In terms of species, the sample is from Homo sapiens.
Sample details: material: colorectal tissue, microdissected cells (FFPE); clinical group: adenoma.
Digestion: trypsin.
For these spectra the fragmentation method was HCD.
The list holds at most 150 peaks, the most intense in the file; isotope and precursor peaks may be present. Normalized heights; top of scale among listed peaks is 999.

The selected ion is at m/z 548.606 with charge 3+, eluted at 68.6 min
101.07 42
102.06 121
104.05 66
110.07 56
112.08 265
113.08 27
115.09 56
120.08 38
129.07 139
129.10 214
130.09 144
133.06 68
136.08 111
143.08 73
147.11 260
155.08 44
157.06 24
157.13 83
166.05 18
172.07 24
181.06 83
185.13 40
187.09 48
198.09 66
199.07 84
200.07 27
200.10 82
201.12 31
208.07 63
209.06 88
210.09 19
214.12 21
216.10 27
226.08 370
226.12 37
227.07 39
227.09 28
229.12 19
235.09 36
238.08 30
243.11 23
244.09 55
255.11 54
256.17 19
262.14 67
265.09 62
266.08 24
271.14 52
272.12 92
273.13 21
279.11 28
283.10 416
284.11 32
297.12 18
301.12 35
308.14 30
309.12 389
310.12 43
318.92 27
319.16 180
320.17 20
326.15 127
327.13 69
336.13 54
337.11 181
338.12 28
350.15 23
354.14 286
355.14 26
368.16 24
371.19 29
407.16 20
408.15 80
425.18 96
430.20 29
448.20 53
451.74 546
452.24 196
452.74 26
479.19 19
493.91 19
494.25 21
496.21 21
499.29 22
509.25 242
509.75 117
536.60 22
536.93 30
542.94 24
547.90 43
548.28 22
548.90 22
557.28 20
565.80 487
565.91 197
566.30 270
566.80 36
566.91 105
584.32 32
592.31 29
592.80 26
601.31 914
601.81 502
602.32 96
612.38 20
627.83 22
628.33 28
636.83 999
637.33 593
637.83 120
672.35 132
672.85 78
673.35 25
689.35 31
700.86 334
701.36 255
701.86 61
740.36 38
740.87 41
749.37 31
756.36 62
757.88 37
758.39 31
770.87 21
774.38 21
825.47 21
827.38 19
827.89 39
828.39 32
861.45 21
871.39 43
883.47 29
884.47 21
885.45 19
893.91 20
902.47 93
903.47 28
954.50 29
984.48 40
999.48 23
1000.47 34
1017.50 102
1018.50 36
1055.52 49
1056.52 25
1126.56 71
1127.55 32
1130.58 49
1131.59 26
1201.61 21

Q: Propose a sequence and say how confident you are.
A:
#1 ENGAAALDGRLQEGDK (0.99)

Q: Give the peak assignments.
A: 636.83 y12++, 601.31 y11++, 637.33 y12++ M+1, 451.74 y8++, 601.81 y11++ M+1, 565.80 y10++, 283.10 b3-H2O, 226.08 b2-H2O, 700.86 y14++, 354.14 b4-H2O, 566.30 y10++ M+1, 147.11 y1, 701.36 y14++ M+1, 509.25 y9++, 129.10 y1-H2O, 452.24 y8++ M+1, 319.16 y3, 130.09 y1-NH3, 129.07 internal-GA, 672.35 y13++, 102.06 a1, 637.83 y12++ M+2, 509.75 y9++ M+1, 1017.50 y9, 602.32 y11++ M+2, 425.18 b5-H2O, 902.47 y8, 157.13 internal-AL-CO, 200.10 internal-GAA, 672.85 y13++ M+1, 143.08 internal-AA, 262.14 y2, 701.86 y14++ M+2, 115.09 internal-AA-CO, 244.09 b2, 448.20 y4, 271.14 internal-GAAA, 1130.58 y10, 101.07 Imm-Q, 185.13 internal-AL, 227.07 b2-NH3, 757.88 y15++, 566.80 y10++ M+2, 1018.50 y9 M+1, 301.12 b3, 1000.47 y9-NH3, 201.12 internal-LD-CO, 689.35 y6, 749.37 y15-NH3++, 758.39 y15++ M+1, 592.31 y11-H2O++, 371.19 internal-LQE, 430.20 y4-H2O, 628.33 y12-NH3++, 903.47 y8 M+1, 227.09 b2-H2O M+1, 216.10 a2, 1131.59 y10 M+1, 452.74 y8++ M+2, 355.14 b4-H2O M+1, 673.35 y13++ M+2, 172.07 internal-NG, 243.11 internal-NGA, 999.48 y9-H2O, 627.83 y12-H2O++, 1201.61 y11, 214.12 internal-AAA, 557.28 y10-NH3++, 320.17 y3 M+1, 256.17 internal-AAL, 229.12 internal-LD, 885.45 y8-NH3

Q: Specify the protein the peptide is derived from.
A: Synaptojanin-2-binding protein (SYNJ2BP, P57105), residues 49 to 64.

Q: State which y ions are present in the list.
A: y1, y2, y3, y4, y6, y8, y9, y10, y11, y12, y13, y14 and y15.